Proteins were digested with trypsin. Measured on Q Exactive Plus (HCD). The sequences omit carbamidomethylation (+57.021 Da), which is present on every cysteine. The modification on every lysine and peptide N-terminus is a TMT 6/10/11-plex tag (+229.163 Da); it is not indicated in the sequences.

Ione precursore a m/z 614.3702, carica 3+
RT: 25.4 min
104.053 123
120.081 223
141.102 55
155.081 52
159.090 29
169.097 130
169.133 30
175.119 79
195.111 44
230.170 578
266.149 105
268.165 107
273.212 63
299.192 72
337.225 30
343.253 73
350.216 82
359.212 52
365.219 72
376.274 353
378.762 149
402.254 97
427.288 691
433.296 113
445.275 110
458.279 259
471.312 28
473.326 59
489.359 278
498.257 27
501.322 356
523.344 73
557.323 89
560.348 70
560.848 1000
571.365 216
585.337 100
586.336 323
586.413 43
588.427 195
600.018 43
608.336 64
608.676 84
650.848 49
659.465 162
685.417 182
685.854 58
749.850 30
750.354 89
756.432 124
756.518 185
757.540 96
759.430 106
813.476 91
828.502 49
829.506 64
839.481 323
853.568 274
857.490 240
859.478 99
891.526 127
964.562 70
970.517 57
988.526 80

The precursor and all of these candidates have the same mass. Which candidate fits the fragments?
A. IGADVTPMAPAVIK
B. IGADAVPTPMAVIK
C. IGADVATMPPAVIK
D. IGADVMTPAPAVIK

C, IGADVATMPPAVIK.

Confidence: firm
Peaks accounted for: imm. M = 104.053, PA-CO internal = 141.102, PA internal = 169.097, PP internal = 195.111, whole tag = 230.170, PPA internal = 266.149, PAV internal = 268.165, b1 = 343.253, PPAV internal = 365.219, y1 = 376.274, y5(2+) = 378.762, y6(2+) = 427.288, b3 = 471.312, y2 = 489.359, b4 = 586.336, y3 = 588.427, y4 = 659.465, y5 = 756.518, b7-H2O = 839.481, y6 = 853.568, b7 = 857.490, b8-H2O = 970.517, b8 = 988.526